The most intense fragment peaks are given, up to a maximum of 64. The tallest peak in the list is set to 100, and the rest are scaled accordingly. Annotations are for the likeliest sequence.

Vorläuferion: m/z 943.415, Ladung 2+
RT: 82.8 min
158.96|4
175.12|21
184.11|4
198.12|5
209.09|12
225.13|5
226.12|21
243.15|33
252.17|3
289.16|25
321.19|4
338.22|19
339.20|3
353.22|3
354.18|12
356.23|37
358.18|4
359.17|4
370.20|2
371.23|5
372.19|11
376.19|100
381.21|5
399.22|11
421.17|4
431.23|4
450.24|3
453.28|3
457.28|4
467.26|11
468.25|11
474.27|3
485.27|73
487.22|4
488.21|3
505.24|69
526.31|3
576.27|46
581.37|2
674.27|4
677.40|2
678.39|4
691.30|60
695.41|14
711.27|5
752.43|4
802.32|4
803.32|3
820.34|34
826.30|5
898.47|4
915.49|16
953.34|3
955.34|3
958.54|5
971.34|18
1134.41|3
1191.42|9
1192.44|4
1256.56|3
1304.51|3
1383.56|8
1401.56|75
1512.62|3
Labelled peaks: 175.12 y1, 289.16 y2, 376.19 y3, 505.24 y4, 576.27 y5, 691.30 y6, 820.34 y7, 971.34 y8, 1134.41 y9, 1191.42 y10, 1304.51 y11, 1401.56 y12, 243.15 b2, 356.23 b3, 485.27 b4, 695.41 b6, 752.43 b7, 915.49 b8, 358.18 y3-H2O, 359.17 y3-NH3, 488.21 y4-NH3, 674.27 y6-NH3, 803.32 y7-NH3, 1383.56 y12-H2O, 225.13 b2-H2O, 226.12 b2-NH3, 338.22 b3-H2O, 339.20 b3-NH3, 467.26 b4-H2O, 468.25 b4-NH3, 677.40 b6-H2O, 678.39 b6-NH3, 898.47 b8-NH3, 457.28 a4, 353.22 internal KIE-H2O, 371.23 internal KIE, 431.23 internal PLGY, 711.27 internal PLGYC[Trioxidation]E
Interpretation: NKIEPLGYC[Trioxidation]EDAESNR
Conf.: highly likely
Next best: n/a
PTMs: trioxidation on C9
Chemical formula: C76H120N22O32S
Monoisotopic mass: 1884.8160 Da
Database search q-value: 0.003
Source protein: PHD finger protein 3 (PHF3, Q92576)
Species: Homo sapiens
Order taken from the database: N1-K2

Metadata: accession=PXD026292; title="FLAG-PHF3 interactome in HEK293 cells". Organism(s): Homo sapiens. Sample details: strain: HEK293T; material: cells (anti-FLAG immunoprecipitate); time: 48 h after transfection. Protease for the digest: trypsin. Data were collected with HCD fragmentation on Q Exactive.